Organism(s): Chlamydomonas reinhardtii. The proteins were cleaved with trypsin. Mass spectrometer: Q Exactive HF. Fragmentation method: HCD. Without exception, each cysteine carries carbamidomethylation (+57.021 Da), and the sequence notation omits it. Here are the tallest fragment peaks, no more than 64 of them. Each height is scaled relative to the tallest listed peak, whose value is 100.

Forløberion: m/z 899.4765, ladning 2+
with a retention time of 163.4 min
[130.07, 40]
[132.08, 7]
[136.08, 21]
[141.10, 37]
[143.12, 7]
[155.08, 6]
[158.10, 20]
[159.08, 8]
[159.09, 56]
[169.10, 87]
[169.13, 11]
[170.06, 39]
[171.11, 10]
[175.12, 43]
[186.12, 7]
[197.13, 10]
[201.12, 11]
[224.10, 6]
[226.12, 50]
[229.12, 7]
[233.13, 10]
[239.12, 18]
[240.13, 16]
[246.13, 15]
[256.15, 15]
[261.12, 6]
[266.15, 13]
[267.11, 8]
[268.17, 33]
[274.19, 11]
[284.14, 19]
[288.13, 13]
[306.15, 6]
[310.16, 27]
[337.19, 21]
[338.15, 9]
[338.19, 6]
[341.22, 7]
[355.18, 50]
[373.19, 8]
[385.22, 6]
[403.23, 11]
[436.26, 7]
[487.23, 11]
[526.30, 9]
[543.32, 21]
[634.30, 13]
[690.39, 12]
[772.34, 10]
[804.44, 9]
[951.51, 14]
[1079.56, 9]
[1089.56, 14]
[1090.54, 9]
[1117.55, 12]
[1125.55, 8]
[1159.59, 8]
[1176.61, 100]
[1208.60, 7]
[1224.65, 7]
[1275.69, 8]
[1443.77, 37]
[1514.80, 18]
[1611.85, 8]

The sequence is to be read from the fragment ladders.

The precursor's neutral mass is 1796.938 Da, given m/z 899.4765 and charge 2+.

The y-ion series, read from the C-terminus, with a start of 19.018 (water plus a proton):
y1 175.12: +156.10 = R
y(n) 543.32: +368.20 = an open gap
y(n) 690.39: +147.07 = F
y(n) 804.44: +114.05 = N
y(n) 951.51: +147.07 = F
y(n) 1079.56: +128.05 = Q
y(n) 1176.61: +97.05 = P
y(n) 1275.69: +99.08 = V
y(n) 1443.77: +168.08 = perhaps A + P (order unknown)
y(n) 1514.80: +71.03 = A
y(n) 1611.85: +97.05 = P
Difference between MH+ and the last y ion: 186.10 = W

Here is the b series, read from the N-terminus and starting from a proton (1.007):
b2 284.14: +283.13 = perhaps P + W (order unknown)
b3 355.18: +71.04 = A

Putting the steps together: WPA[168.08 Da]VPQFNF[368.20 Da]R. This is not a full sequence.

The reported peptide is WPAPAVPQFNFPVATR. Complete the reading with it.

PA weighs 168.090, for the gap of 168.08.
PVAT weighs 368.206, for the gap of 368.20.
Whole peptide: calculated 1796.936 Da, measured 1796.938.

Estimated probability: 99%
Ion assignments:
- y10, 1176.61
- Imm-W, 159.09
- b3, 355.18
- y1, 175.12
- y13, 1443.77
- internal-PAV, 268.17
- y5, 543.32
- b2, 284.14
- y14, 1514.80
- internal-APA, 240.13
- a2, 256.15
- y8, 951.51
- internal-PAP, 266.15
- internal-PQFNF, 634.30
- y6, 690.39
- y7, 804.44
- b10-H2O, 1090.54
- y5-NH3, 526.30
- y9, 1079.56
- internal-PQF, 373.19
- y10-NH3, 1159.59
- y15, 1611.85
- y11, 1275.69
- internal-PAPAV, 436.26